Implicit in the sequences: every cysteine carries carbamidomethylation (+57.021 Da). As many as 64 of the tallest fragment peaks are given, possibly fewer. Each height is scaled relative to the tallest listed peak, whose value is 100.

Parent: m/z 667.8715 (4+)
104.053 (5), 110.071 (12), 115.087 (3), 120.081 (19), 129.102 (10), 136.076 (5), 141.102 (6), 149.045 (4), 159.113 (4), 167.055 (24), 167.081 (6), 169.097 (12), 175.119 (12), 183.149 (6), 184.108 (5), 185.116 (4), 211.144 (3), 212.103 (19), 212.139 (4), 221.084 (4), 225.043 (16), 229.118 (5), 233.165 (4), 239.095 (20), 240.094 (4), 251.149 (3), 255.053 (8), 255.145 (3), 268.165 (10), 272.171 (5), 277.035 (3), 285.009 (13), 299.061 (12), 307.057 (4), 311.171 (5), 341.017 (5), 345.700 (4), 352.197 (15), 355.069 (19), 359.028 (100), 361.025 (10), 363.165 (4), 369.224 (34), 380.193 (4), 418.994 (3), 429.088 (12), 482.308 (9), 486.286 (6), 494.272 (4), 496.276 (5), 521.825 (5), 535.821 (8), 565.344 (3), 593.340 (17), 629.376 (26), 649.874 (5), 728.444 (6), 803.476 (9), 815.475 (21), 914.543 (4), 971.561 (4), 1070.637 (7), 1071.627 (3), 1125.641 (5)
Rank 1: KDLHVPIPAVVEMNPNVSVFIPPR
Match probability: 0.99
Molecular formula: C123H198N32O32S | Monoisotopic mass: 2667.4571 Da | Error: -0.1 ppm | Explained intensity: 42% | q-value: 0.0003 | Peptide ends: one end was not made by the enzyme | Stretches of unproven order: K1-H4, P8-A9, V11-E12, M13-N14, P15-N16
Ion assignments:
104.053  Imm-M
110.071  Imm-H
120.081  Imm-F
175.119  y1
185.116  y3++
255.145  y2-NH3
268.165  internal-PAV
272.171  y2
311.171  internal-PNV
345.700  b6++
352.197  y3-NH3
369.224  y3
482.308  y4
486.286  b9++
494.272  b4
496.276  internal-PAVVE
535.821  b10++
565.344  a5
593.340  b5
629.376  y5
649.874  b12++
728.444  y6
803.476  b7
815.475  y7
914.543  y8
971.561  b9
1070.637  b10
1125.641  y10

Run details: Sample species: Rattus norvegicus. The sample: method: nanoLC-MS/MS, data-dependent acquisition, label-free. Proteolysis was carried out with trypsin.